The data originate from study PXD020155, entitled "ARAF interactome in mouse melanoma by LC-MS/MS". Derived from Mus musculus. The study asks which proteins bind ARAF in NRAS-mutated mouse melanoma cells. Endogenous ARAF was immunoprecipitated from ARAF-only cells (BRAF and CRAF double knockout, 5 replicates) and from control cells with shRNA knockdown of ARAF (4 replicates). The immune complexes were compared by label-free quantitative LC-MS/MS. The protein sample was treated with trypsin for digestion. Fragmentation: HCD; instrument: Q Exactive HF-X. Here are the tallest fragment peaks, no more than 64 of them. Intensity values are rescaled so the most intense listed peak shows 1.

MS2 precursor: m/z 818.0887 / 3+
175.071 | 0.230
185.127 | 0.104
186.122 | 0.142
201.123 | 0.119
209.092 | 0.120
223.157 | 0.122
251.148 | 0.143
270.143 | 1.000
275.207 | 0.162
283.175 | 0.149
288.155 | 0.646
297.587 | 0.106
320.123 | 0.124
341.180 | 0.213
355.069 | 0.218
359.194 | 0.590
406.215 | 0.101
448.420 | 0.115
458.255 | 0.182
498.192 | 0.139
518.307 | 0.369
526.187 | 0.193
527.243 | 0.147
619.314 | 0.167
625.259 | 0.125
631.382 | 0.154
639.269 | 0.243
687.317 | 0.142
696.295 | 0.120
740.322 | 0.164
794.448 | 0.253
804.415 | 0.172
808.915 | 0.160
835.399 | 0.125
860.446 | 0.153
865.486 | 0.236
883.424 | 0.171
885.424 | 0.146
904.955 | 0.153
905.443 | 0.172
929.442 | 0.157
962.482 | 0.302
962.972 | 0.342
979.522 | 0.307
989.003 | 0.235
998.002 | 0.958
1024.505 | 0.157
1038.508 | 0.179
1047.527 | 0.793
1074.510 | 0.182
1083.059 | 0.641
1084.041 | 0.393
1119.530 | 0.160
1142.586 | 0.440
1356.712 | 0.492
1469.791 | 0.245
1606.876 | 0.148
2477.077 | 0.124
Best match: SSLAVADSDHLTIYNAYLGWKK
Probability: 0.99
Elemental formula: C112H170N28O34 | Precursor mass error: +0.3 ppm | Share of listed intensity explained: 64% | Bond coverage: 16 of 21 | Protein: ATP-dependent RNA helicase DHX29 (Dhx29, Q6PGC1) | Position in protein: 1125-1146 | Protein's organism: Mus musculus
Explained peaks: [(175.071, "b2"), (185.127, "internal LA"), (201.123, "internal SL"), (251.148, "y4-NH3^2"), (270.143, "b3-H2O"), (275.207, "y2"), (288.155, "b3"), (341.180, "b4-H2O"), (359.194, "b4"), (458.255, "b5"), (518.307, "y4"), (631.382, "y5"), (794.448, "y6"), (865.486, "y7"), (904.955, "y15^2"), (962.482, "y16^2"), (979.522, "y8"), (989.003, "y17-H2O^2"), (998.002, "y17^2"), (1038.508, "y18-H2O^2"), (1047.527, "y18^2"), (1083.059, "y19^2"), (1142.586, "y9"), (1356.712, "y11"), (1469.791, "y12"), (1606.876, "y13")]